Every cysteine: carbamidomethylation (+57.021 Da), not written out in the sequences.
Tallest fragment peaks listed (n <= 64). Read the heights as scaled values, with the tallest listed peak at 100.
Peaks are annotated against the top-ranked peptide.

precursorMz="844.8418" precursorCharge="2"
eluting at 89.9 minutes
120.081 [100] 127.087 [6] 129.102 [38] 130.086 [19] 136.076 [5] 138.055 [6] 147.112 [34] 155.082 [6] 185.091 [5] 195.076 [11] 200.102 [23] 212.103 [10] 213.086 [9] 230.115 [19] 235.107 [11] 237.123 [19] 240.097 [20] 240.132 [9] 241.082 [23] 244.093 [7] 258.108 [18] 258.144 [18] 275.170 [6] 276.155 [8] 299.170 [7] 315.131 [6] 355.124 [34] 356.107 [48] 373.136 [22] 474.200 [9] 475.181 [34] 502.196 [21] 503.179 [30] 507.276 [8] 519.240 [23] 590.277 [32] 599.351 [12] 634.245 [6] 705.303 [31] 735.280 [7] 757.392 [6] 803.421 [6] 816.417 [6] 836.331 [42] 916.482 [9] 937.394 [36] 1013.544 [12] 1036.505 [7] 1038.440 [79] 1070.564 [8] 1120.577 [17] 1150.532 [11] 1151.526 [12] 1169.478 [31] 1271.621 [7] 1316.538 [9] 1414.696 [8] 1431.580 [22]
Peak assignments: {"y1 +K": 147.112, "y2 +E": 276.155, "y4 +NE": 519.240, "y5 +A": 590.277, "y6 +D": 705.303, "y8 +TM": 937.394, "y9 +T": 1038.440, "y10 +M": 1169.478, "y11 +F": 1316.538, "y12 +D": 1431.580, "b2 +QE": 258.108, "b3 +D": 373.136, "y1-H2O": 129.102, "y1-NH3": 130.086, "y2-H2O": 258.144, "b2-H2O": 240.097, "b2-NH3": 241.082, "b3-H2O": 355.124, "b3-NH3": 356.107, "b4-H2O": 502.196, "b4-NH3": 503.179, "a2": 230.115, "NE internal": 244.093, "ANE internal": 315.131, "Imm-F": 120.081}
Proposed peptide: QEDFMTTMDANEEK
Confidence: 99%
Elemental formula: C68H105N17O29S2
Theoretical neutral mass: 1687.6706 Da
Intensity explained: 67%
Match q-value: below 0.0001
Order not shown by the fragments: Q1-E2, T7-M8, N11-E12

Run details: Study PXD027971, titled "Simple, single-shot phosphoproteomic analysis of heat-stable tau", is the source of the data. Species in the dataset: Macaca mulatta and Rattus norvegicus. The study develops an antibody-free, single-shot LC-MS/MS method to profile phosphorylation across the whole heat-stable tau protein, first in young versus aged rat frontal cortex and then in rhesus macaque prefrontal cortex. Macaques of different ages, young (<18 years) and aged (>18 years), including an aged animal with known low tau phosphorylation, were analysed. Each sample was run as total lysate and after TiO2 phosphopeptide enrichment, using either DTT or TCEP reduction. Digestion was done with trypsin. Acquisition was done on Q Exactive.